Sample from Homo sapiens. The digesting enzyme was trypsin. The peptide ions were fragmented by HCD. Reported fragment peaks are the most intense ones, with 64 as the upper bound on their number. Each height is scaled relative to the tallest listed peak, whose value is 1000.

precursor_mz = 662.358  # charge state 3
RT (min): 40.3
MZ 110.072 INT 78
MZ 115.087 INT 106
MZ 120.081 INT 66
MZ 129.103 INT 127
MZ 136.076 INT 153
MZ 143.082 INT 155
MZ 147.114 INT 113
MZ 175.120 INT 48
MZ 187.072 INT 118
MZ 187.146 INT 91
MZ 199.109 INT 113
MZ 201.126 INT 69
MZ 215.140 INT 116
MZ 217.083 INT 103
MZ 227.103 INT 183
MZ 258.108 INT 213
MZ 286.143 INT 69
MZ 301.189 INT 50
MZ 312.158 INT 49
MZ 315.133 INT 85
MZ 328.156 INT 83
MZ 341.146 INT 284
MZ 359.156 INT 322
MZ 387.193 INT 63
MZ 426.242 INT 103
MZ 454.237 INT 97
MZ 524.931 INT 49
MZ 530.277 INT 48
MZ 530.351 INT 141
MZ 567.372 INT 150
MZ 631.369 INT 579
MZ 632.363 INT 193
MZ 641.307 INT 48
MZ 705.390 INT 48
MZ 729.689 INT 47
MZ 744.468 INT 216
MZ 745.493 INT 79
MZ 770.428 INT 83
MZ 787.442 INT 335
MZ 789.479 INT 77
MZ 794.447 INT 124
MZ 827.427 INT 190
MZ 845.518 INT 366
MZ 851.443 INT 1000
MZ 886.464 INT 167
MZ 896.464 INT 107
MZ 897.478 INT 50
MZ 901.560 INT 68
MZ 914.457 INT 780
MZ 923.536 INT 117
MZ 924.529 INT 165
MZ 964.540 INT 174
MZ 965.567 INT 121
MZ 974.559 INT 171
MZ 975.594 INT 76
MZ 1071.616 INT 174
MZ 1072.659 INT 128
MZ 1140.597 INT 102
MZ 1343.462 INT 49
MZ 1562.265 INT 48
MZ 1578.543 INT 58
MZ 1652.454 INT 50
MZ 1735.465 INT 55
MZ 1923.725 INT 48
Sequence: (ac)-LRLESEGSPETLTNLRK, probability 90%
Calculated mass: 1984.0589 Da | Intensity explained: 26% | Bonds covered: 7 of 16 | Organism: Homo sapiens | Precursor neutral mass: 1984.052 Da | Order not shown by the fragments: L1-G7, L12-T13, N14-R16
Labelled peaks: b8 = 914.457; y7 = 845.518; y6 = 744.468; b7 = 827.427; y9 = 1071.616; y8 = 974.559; a8 = 886.464; y4 = 530.351; y1-H2O = 129.103; y1 = 147.114